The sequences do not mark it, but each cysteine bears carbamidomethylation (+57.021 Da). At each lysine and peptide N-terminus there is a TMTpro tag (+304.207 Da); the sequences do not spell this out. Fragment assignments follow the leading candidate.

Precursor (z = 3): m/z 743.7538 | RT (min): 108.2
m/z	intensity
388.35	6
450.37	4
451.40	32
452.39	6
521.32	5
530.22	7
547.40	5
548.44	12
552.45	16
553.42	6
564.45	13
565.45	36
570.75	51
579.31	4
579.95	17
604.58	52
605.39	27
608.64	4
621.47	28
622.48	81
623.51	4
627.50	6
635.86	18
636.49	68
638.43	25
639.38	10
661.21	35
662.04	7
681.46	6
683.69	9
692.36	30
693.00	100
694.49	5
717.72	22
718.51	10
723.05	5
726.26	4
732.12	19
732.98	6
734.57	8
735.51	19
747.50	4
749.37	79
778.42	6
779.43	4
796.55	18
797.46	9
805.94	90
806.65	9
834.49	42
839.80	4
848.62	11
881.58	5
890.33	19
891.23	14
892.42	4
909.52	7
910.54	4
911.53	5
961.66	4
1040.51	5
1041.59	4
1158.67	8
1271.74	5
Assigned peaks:
m/z 451.40: y1
m/z 452.39: y1 13C
m/z 547.40: y7 2+
m/z 552.45: y2
m/z 553.42: y2 13C
m/z 604.58: b8 2+
m/z 621.47: b3-NH3
m/z 638.43: b3
m/z 639.38: b3 13C
m/z 661.21: b9 2+
m/z 681.46: y3
m/z 717.72: b10 2+
m/z 735.51: b4
m/z 778.42: y4-H2O
m/z 796.55: y4
m/z 797.46: y4 13C
m/z 848.62: b5
m/z 890.33: b13 2+
m/z 909.52: y5
m/z 910.54: y5 13C
Peptide matches: {"YGIPLCQAILDETK": "good"}
Mods: only the fixed ones | Calculated mass: 2228.2372 Da | Explained intensity: 29% | Cleavages seen: 10 of 13 | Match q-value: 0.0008 | Organism: Rattus norvegicus | Observed mass: 2228.240 Da | Residues the ladder does not order: Y1-I3, C6-Q7

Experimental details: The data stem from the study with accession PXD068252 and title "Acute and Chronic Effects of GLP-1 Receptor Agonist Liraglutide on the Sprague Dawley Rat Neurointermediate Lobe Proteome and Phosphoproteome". Sample: Rattus norvegicus. Conditions of this sample: material: neurointermediate lobe of pituitary; strain: Sprague Dawley; fraction: 10. The digesting enzyme was trypsin. Mass spectrometer: Orbitrap Fusion Lumos. Fragmentation method: CID. Fragment masses are of low resolution, good to about 0.5 m/z.